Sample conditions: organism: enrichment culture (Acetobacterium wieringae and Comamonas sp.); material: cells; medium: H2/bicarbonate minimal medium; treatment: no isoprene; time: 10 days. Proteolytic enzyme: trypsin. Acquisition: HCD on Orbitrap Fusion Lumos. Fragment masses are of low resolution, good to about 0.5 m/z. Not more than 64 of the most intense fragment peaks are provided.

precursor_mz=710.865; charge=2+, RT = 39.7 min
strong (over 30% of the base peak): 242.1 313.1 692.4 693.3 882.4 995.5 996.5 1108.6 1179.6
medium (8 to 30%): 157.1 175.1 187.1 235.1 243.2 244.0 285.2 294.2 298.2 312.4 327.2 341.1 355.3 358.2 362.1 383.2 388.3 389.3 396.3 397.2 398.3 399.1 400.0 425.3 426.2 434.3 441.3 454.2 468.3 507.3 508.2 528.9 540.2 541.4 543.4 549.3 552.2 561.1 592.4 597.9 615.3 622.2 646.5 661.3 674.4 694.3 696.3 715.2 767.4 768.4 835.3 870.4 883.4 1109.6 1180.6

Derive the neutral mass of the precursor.
1419.715 Da, calculated as (m/z − 1.00728) × 2.

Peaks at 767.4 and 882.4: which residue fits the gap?
That is a gap of 115.0, so it matches aspartate (D) (residue mass 115.0).

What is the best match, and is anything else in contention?
AAVAIIDAFDQMR [0.99]

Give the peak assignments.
{"y1": 175.1, "y3": 434.3, "y4": 549.3, "y5": 696.3, "y6": 767.4, "y7": 882.4, "y8": 995.5, "y9": 1108.6, "y10": 1179.6, "b3": 242.1, "b4": 313.1, "b5": 426.2, "a4": 285.2, "a5": 398.3, "y6+i": 768.4, "y7+i": 883.4, "y8+i": 996.5, "y9+i": 1109.6, "y10+i": 1180.6}

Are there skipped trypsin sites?
Count: 0.